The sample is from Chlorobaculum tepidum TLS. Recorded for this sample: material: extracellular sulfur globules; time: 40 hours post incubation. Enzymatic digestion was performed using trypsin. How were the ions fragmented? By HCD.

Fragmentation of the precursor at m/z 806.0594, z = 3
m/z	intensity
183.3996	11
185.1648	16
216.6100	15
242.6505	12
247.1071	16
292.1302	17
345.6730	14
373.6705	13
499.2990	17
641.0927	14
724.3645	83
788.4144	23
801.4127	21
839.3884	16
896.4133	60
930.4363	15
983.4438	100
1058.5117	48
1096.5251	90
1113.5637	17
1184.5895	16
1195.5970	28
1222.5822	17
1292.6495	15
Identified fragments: 724.3645 (y6); 801.4127 (b8); 839.3884 (y7); 896.4133 (y8); 983.4438 (y9); 1058.5117 (b10); 1096.5251 (y10); 1195.5970 (y11)
Suggested sequence: KNTVATGEQEYVISGDGYVTER
Assignment confidence: 90%
Also possible: none in contention
Chemical formula: C103H162N28O39
Backbone bonds with an ion: 8 of 21
Organism: Chlorobaculum tepidum